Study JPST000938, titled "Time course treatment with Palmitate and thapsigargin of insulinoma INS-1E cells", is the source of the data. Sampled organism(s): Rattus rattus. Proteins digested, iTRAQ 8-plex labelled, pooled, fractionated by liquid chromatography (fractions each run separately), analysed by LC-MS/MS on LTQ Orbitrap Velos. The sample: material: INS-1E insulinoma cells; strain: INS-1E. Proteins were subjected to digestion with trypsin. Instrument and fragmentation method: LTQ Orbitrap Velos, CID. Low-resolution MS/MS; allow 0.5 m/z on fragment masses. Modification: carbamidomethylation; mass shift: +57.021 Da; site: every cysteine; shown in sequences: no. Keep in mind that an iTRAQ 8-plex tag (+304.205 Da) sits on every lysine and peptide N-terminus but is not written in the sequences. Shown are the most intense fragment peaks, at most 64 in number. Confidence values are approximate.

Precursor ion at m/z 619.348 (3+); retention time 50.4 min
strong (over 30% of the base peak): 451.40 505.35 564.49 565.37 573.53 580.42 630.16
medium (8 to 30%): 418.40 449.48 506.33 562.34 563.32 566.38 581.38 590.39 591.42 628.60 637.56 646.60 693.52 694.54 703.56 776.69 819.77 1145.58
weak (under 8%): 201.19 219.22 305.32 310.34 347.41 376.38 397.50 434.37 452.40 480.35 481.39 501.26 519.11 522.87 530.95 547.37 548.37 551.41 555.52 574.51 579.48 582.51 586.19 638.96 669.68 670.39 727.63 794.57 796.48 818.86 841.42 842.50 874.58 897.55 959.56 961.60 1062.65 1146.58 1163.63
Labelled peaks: y1 +K = 451.40, y2 +E = 580.42, y3 +I = 693.52, y3²⁺ = 347.41, y4 +T = 794.57, y9²⁺ = 646.60, b1 +L = 418.40, b2 +M(ox) = 565.37, b5 +PPD = 874.58, b6 +S = 961.60, b6²⁺ = 481.39, b7 +T = 1062.65, b8 +T = 1163.63, b9²⁺ +I = 638.96, b10²⁺ +E = 703.56, y1-NH3 = 434.37, y2-H2O = 562.34, y9-H2O²⁺ = 637.56, b2-H2O = 547.37, b7-H2O²⁺ = 522.87, b8-H2O = 1145.58, b8-H2O²⁺ = 573.53, b9-H2O²⁺ = 630.16, y1+i = 452.40, b2+i = 566.38, y2+i = 581.38, y3+i = 694.54, b8-H2O+i = 1146.58
Hits:
  LM(ox)PPDSTTIEK (confidence 0.99)
Monoisotopic mass: 1855.0222 Da
Bond coverage: 8 of 10
Protein: ubiquitinyl hydrolase 1 (Usp9x, A0A0G2K2C7)
Precursor neutral mass: 1855.022 Da